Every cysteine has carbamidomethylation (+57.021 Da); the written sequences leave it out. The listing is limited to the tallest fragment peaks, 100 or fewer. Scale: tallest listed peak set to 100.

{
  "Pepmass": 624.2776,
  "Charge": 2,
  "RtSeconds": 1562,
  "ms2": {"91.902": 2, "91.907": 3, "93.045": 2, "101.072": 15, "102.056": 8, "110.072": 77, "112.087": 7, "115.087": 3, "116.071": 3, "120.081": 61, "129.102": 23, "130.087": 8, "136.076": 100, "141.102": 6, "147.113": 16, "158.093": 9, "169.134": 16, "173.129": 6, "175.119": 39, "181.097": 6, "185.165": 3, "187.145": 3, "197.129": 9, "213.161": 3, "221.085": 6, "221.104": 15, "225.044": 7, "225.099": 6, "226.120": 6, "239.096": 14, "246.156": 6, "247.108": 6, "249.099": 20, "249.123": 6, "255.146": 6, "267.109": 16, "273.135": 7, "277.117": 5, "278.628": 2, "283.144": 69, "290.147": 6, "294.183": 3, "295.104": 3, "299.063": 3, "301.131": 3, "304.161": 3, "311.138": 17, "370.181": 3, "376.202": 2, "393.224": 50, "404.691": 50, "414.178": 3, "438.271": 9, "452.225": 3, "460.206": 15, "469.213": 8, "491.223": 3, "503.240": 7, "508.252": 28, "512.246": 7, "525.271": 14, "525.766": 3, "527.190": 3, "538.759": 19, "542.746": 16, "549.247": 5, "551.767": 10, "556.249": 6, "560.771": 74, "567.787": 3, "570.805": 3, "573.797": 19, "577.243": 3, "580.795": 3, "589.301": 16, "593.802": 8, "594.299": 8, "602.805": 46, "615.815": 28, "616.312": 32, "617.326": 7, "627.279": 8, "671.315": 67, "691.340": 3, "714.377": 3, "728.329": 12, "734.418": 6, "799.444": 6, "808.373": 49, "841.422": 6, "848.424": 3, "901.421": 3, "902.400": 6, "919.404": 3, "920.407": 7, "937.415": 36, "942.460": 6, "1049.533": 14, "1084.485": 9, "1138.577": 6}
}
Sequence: YFEHYDFAR
Chance of being right: 99%
Modifications: none
Theoretical neutral mass: 1246.5407 Da
Precursor mass error: -0.1 ppm
Assigned peaks: 102.056 is imm(E) | 110.072 is imm(H) | 112.087 is imm(R-17) | 120.081 is imm(F) | 136.076 is imm(Y) | 158.093 is y1-17 | 175.119 is y1 | 246.156 is y2 | 249.099 is internal EH-18 | 249.123 is internal FE-28 | 267.109 is internal EH | 273.135 is internal HY-28 | 277.117 is internal FE | 283.144 is a2 | 301.131 is internal HY | 311.138 is b2 | 376.202 is y3-17 | 393.224 is y3 | 404.691 is y6^2+ | 414.178 is internal FEH | 460.206 is y7-18^2+ | 469.213 is y7^2+ | 491.223 is y4-17 | 508.252 is y4 | 542.746 is y8^2+ | 549.247 is a4 | 577.243 is b4 | 671.315 is y5 | 808.373 is y6 | 919.404 is y7-18 | 937.415 is y7 | 1084.485 is y8

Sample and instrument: The digestion used trypsin. Instrument: Q Exactive HF (fragmentation by HCD).